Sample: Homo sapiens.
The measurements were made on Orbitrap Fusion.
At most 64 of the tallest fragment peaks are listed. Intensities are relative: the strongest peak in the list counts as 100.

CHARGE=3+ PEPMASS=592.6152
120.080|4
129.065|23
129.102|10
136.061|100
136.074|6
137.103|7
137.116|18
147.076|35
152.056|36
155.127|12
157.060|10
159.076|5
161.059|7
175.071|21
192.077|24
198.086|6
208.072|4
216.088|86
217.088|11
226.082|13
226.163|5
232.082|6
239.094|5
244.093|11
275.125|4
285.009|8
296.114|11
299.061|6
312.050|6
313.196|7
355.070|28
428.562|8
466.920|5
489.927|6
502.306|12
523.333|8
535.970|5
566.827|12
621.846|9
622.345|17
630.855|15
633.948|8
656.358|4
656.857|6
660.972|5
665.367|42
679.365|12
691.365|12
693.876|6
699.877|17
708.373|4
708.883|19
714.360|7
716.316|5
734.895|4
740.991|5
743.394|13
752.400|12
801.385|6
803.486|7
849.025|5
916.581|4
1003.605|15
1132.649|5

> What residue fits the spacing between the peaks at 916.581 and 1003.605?
The distance between the peaks is 87.024, which fits the residue mass of serine (S), 87.032.

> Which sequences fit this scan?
{"SSSSS[+79.9663]QESLNR[+10.0083]PLSAK[+8.0142]": "95%"}

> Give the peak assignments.
137.116 y(1)-H2O, 147.076 a(2), 155.127 y(1), 157.060 b(2)-H2O, 175.071 b(2), 226.163 y(2), 244.093 b(3)-H2O, 313.196 y(3), 502.306 y(9)^2, 523.333 y(5), 566.827 y(10)^2, 621.846 y(11)-H2O^2, 622.345 y(11)-NH3^2, 630.855 y(11)^2, 665.367 y(12)-H3PO4^2, 708.883 y(13)-H3PO4^2, 714.360 y(12)^2, 752.400 y(14)-H3PO4^2, 801.385 y(14)^2, 803.486 y(7), 916.581 y(8), 1003.605 y(9), 1132.649 y(10)

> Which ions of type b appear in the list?
b2.

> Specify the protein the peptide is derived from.
CLIP-associating protein 1 (CLASP1, Q7Z460), residues 555 to 570.

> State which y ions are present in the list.
y1, y2, y3, y5, y7, y8, y9, y10, y11, y12 and y14.